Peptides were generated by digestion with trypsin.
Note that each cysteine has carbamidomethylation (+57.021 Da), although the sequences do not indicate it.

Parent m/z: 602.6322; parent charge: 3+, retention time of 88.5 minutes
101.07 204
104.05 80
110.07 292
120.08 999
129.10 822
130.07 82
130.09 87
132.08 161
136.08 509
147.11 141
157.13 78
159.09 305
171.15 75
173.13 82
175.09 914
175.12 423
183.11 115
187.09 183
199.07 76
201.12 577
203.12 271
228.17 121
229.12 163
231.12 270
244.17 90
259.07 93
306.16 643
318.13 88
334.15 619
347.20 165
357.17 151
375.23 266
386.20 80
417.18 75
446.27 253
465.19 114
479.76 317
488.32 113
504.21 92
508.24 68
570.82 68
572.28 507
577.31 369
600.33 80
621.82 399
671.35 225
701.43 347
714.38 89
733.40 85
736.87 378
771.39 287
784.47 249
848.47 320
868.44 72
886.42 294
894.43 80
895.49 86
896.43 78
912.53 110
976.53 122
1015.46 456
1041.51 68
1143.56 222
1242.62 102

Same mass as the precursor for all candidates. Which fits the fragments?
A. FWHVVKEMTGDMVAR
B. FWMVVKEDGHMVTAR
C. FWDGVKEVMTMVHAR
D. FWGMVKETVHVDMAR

B - FWMVVKEDGHMVTAR. Counting the matched b and y ions gives 3 for A, 18 for B, 4 for C and 3 for D.

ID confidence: 99%
Peak labels: 175.12 (y1) | 347.20 (y3) | 446.27 (y4) | 577.31 (y5) | 714.38 (y6) | 771.39 (y7) | 386.20 (y7²⁺) | 886.42 (y8) | 1015.46 (y9) | 508.24 (y9²⁺) | 1143.56 (y10) | 572.28 (y10²⁺) | 1242.62 (y11) | 621.82 (y11²⁺) | 671.35 (y12²⁺) | 736.87 (y13²⁺) | 334.15 (b2) | 465.19 (b3) | 306.16 (a2) | 173.13 (internal-VT-CO) | 183.11 (internal-VT-H2O) | 201.12 (internal-VT) | 203.12 (internal-MV-CO) | 228.17 (internal-VK) | 231.12 (internal-MV) | 318.13 (internal-WM) | 104.05 (immonium M) | 110.07 (immonium H) | 120.08 (immonium F) | 159.09 (immonium W)